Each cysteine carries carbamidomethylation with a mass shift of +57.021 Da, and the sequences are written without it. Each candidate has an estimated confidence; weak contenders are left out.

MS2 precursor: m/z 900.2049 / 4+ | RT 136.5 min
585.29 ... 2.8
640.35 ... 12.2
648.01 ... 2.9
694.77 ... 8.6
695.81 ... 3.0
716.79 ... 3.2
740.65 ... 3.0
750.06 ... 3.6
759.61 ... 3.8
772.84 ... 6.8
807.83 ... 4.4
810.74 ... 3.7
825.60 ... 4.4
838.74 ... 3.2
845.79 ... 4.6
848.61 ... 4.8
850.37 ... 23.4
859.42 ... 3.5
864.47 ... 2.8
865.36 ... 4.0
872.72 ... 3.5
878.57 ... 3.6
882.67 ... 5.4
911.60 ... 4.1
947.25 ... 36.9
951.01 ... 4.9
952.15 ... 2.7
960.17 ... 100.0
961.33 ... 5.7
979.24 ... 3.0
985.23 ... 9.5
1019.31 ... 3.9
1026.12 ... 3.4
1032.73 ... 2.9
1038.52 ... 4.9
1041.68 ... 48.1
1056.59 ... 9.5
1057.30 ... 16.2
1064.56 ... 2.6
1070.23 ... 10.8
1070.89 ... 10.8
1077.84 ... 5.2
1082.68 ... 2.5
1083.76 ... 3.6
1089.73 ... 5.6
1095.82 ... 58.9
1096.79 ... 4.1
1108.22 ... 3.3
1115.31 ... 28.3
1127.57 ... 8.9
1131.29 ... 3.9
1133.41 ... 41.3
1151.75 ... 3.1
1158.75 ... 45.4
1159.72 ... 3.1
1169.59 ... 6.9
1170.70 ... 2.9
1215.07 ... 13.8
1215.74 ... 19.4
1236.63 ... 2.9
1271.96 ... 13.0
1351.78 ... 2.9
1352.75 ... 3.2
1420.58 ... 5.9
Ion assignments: 640.35 [y18+++], 694.77 [y19+++], 911.60 [y17++], 947.25 [y26+++], 960.17 [y18++], 985.23 [y27+++], 1038.52 [b10-H2O+], 1041.68 [y19++], 1056.59 [b10+], 1057.30 [y29+++], 1064.56 [y10-H2O+], 1082.68 [y10+], 1095.82 [y30+++], 1115.31 [y20++], 1127.57 [y31-H2O+++ or y31-NH3+++], 1133.41 [y31+++], 1158.75 [y21++], 1169.59 [b11+], 1170.70 [b11+ iso1], 1215.07 [y22++], 1271.96 [y23++], 1351.78 [b13-H2O+]
Matches:
  SLIDDTNPSLIISFYPGYAVHPDHEATADAVIR, firm
Molecular formula: C162H245N41O52; Monoisotopic mass: 3596.7787 Da; Explained intensity: 69%; Organism: Staphylococcus aureus; Precursor neutral mass: 3596.790 Da; Order taken from the database: S1-L2, D5-T6, P8-L10, G17-D23, H24-R33

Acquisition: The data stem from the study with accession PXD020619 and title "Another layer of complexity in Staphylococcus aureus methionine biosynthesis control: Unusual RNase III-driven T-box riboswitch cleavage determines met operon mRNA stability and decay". This sample is of Staphylococcus aureus subsp. aureus str. Newman origin. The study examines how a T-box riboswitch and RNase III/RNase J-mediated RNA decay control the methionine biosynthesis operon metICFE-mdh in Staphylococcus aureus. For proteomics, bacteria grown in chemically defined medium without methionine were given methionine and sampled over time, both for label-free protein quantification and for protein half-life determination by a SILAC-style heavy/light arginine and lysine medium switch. Digestion enzyme: trypsin. MS2 fragmentation method: CID. Fragment masses are of low resolution, good to about 0.5 m/z.